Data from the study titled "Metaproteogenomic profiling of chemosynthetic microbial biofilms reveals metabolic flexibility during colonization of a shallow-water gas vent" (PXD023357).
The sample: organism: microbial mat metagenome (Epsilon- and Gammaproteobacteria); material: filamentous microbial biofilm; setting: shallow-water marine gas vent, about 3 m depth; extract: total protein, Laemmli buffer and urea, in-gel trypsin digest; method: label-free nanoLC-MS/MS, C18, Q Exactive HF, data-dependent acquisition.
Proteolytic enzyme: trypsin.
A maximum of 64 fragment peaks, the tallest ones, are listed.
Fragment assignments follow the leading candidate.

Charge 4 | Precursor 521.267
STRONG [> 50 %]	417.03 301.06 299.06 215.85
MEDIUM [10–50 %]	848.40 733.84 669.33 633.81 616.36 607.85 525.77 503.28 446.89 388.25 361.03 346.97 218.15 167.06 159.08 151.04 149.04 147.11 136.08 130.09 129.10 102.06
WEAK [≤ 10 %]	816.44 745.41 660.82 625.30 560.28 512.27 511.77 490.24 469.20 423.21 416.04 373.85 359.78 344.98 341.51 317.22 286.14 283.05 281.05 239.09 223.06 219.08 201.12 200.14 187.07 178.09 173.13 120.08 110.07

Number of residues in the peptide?
It contains 19 residues.

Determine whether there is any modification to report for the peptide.
No.

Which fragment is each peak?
{"immonium E": 102.06, "immonium H": 110.07, "y1-H2O": 129.10, "y1-NH3": 130.09, "y1": 147.11, "a2": 159.08, "b2": 187.07, "y2-H2O": 200.14, "y2-NH3": 201.12, "y2": 218.15, "int(DAV)": 286.14, "y3": 317.22, "y4": 388.25, "y5": 503.28, "b9^2": 525.77, "b10-H2O^2": 560.28, "y6": 616.36, "b11^2": 633.81, "b12^2": 669.33, "b13^2": 733.84, "y7": 745.41, "y8": 816.44}

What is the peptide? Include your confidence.
DAIKDRDVHSEAELDAVAK, 99%